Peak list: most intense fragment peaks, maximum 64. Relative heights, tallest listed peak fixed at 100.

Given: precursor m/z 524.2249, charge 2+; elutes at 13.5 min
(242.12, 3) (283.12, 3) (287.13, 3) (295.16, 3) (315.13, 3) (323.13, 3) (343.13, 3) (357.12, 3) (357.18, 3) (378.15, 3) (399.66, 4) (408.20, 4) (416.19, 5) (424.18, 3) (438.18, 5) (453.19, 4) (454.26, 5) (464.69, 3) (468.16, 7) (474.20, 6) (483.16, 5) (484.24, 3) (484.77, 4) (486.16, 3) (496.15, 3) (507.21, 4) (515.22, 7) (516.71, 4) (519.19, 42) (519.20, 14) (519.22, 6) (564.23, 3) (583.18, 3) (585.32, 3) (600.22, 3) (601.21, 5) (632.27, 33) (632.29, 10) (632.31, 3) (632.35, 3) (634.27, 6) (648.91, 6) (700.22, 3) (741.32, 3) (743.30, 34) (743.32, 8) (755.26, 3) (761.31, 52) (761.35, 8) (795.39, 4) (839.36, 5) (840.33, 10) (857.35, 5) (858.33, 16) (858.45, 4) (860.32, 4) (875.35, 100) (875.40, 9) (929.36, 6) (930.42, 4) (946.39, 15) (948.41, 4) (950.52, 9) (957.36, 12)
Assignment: TANEIY[Phospho]EK
How sure: 0.99
Close rivals: none
Mods: phosphorylation on Y6
Calculated mass: 1046.4322 Da
Mass error: +2.9 ppm
Share of listed intensity explained: 59%
Bonds covered: 5 of 7
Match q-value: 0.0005
Protein: ORC ubiquitin ligase 1 (OBI1, Q5W0B1)
Precursor neutral mass: 1046.435 Da
Residues the ladder does not order: Y6-K8
Peak identities: 875.35 -> y(6); 761.31 -> y(5); 519.19 -> y(3); 743.30 -> y(5)-H2O; 632.27 -> y(4); 858.33 -> y(6)-NH3; 946.39 -> y(7); 515.22 -> precursor-H2O++; 929.36 -> y(7)-NH3; 857.35 -> y(6)-H2O; 438.18 -> y(6)++; 357.18 -> internal-NEI; 486.16 -> internal-EIY[Phospho]; 357.12 -> internal-IY[Phospho]; 287.13 -> b(3); 755.26 -> b(6)-NH3; 464.69 -> y(7)-H2O++

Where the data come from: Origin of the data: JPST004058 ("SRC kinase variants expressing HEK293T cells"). Source species: Homo sapiens. Sample conditions: strain: HEK293T; material: cell lysate; extract: TiO2 phosphopeptide enrichment. Protein cleavage by trypsin.